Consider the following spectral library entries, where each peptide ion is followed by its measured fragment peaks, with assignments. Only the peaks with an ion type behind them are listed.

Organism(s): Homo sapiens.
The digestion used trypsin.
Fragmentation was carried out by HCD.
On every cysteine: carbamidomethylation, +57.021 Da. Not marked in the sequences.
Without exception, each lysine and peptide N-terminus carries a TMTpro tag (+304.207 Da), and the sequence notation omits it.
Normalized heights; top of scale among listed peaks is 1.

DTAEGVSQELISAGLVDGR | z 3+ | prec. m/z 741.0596
158.092 0.09 (y1-NH3+) / 175.118 0.11 (y1+)
198.087 0.05 (int(SQ-H2O)) / 215.113 0.05 (y2-NH3+)
216.097 0.34 (int(SQ)) / 232.140 0.61 (y2+)
258.108 0.11 (int(QE)) / 329.181 0.08 (int(ISAG))
330.140 0.05 (y3-NH3+) / 345.140 0.21 (int(SQE))
347.166 0.08 (y3+) / 420.240 0.12 (b1+)
446.234 0.08 (y4+) / 521.287 0.15 (b2+)
559.317 0.05 (y5+) / 564.330 0.04 (a3+)
592.324 0.33 (b3+) / 599.315 0.11 (y6-NH3+)
616.338 0.36 (y6+) / 687.375 0.28 (y7+)
693.372 0.05 (a4+) / 721.365 0.36 (b4+)
774.407 0.71 (y8+) / 778.387 1.00 (b5+)
849.461 0.13 (a6+) / 877.455 0.59 (b6+)
887.490 0.40 (y9+) / 946.477 0.11 (b7-H2O+)
964.487 0.17 (b7+) / 1000.574 0.22 (y10+)
1092.544 0.05 (b8+) / 1129.621 0.09 (y11+)
1221.586 0.09 (b9+) / 1344.706 0.05 (y13+)
ID confidence: firm, 99%

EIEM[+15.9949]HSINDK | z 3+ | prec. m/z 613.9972
305.213 0.53 (tag ion) / 338.181 0.10 (int(HSI))
434.255 0.56 (b1+) / 451.318 0.93 (y1+)
480.741 0.14 (b5++) / 509.285 0.10 (y6++)
515.252 0.21 (b6-H2O++) / 519.344 0.13 (a2+)
524.256 0.24 (b6++) / 547.339 0.41 (b2+)
566.344 0.26 (y2+) / 592.663 0.32 (prec-CH4SO+++)
608.323 0.12 (prec-NH3+++) / 648.385 0.13 (a3+)
676.382 1.00 (b3+) / 680.387 0.80 (y3+)
759.418 0.59 (b4-CH4SO+) / 793.472 0.43 (y4+)
823.416 0.47 (b4+) / 880.502 0.48 (y5+)
ID confidence: firm, 99%

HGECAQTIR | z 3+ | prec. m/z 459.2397
158.092 0.16 (y1-NH3+) / 159.076 0.09 (int(GE-CO))
175.118 0.67 (y1+) / 187.071 0.10 (int(GE))
187.144 0.13 (int(TI-CO)) / 200.102 0.05 (int(AQ))
204.080 0.10 (int(CA-CO)) / 215.138 0.05 (int(TI))
221.640 1.00 (b1++) / 232.075 0.08 (int(CA))
250.150 0.42 (b2++) / 271.176 0.12 (y2-NH3+)
283.139 0.04 (int(AQT-H2O)) / 288.202 0.12 (y2+)
301.150 0.05 (int(AQT)) / 305.213 0.31 (tag ion)
314.672 0.38 (b3++) / 347.101 0.07 (int(GEC))
360.132 0.07 (int(CAQ)) / 372.223 0.05 (y3-NH3+)
389.250 0.31 (y3+) / 394.687 0.28 (b4++)
414.277 0.20 (a1+) / 430.206 0.04 (b5++)
442.271 0.28 (b1+) / 453.237 0.05 (prec-H2O+++)
499.294 0.27 (b2+) / 500.280 0.19 (y4-NH3+)
517.307 0.37 (y4+) / 571.318 0.05 (y5-NH3+)
588.344 0.53 (y5+) / 600.341 0.08 (a3+)
628.335 0.23 (b3+) / 731.346 0.08 (y6-NH3+)
748.374 0.69 (y6+) / 788.365 0.05 (b4+)
859.404 0.08 (b5+) / 877.416 0.15 (y7+)
916.422 0.06 (y8-H2O+) / 934.437 0.48 (y8+)
ID confidence: firm, 99%